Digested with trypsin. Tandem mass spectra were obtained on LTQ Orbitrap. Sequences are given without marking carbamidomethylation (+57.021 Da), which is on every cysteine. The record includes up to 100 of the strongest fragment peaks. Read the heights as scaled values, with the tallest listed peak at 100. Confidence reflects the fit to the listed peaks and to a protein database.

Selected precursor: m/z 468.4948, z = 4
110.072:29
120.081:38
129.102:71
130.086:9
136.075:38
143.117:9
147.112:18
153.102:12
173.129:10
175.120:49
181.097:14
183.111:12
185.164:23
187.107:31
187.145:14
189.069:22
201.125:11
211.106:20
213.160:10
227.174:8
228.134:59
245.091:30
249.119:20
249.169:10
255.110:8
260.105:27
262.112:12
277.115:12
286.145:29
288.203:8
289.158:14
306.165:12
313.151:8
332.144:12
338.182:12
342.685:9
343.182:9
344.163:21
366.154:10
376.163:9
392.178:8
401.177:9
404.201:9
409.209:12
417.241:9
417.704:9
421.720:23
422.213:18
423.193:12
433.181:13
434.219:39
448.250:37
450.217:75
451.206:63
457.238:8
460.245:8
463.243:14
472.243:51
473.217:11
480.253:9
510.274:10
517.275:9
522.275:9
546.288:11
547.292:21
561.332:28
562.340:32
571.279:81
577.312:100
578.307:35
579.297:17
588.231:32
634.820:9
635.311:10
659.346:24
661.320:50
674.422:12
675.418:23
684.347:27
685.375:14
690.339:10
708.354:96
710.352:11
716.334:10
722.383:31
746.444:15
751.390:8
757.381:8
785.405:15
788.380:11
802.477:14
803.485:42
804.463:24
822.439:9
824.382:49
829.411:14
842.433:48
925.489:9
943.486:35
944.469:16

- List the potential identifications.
  LKPM[Oxidation]VEDVTGTLHQMR
Conf.: 99%

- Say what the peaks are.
  571.28 → y4
472.24 → y8^2
175.12 → y1
842.43 → y7
434.22 → y3
943.49 → y8
588.23 → PM[Oxidation]VED internal
286.15 → y4^2
110.07 → immonium H
421.72 → y7^2
344.16 → PM[Oxidation]V internal
579.30 → y10^2
785.41 → y6
829.41 → b7
463.24 → y8-18^2
306.17 → y2
635.31 → y11-17^2
342.69 → y5^2